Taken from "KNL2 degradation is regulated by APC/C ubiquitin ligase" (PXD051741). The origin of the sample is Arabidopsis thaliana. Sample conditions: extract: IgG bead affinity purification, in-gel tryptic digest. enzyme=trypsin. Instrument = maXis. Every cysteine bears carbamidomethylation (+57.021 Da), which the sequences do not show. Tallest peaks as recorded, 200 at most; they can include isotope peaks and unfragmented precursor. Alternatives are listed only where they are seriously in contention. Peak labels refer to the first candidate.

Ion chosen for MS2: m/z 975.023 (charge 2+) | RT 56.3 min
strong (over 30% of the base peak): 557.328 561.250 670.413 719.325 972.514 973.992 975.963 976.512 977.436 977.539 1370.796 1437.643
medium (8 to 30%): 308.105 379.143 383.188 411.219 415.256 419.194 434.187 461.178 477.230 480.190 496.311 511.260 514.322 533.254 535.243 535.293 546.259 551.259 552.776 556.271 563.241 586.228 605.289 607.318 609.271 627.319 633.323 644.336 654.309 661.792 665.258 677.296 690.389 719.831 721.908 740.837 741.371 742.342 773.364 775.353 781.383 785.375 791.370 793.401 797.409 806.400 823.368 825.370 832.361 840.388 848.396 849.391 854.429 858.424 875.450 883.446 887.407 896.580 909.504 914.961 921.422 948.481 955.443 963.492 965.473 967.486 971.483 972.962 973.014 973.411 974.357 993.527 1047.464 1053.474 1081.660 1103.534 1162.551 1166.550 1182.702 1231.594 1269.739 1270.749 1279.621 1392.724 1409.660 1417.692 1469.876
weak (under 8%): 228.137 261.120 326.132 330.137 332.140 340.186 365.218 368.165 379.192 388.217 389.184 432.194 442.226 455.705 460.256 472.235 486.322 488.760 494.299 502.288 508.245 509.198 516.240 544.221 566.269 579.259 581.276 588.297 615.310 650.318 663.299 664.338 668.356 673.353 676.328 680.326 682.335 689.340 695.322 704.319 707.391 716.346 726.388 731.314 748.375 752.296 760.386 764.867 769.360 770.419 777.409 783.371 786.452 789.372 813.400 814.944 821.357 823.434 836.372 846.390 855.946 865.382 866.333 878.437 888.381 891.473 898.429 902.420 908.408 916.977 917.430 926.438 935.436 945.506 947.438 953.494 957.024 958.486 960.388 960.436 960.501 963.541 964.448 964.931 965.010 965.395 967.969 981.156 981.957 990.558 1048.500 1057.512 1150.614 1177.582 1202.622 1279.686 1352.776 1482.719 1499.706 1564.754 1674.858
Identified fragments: 557.328 -> y5, 670.413 -> y6, 896.580 -> y8, 1081.660 -> y10, 1182.702 -> y11, 1269.739 -> y12, 1370.796 -> y13, 308.105 -> b2, 379.143 -> b3, 480.190 -> b4, 579.259 -> b5, 1053.474 -> b10, 1166.550 -> b11, 1279.621 -> b12, 1392.724 -> b13, 1352.776 -> y13-H2O, 561.250 -> b5-H2O, 340.186 -> int. LPE, 432.194 -> int. CATV
Sequences that fit:
  FCATVTSTGQLILPEALK [very high, 99%]
Elemental formula: C87H145N21O27S
Intensity explained: 19%
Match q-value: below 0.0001
Precursor neutral mass: 1948.031 Da
Order not fixed by the main ion series: F1-C2, G9-Q10, P14-K18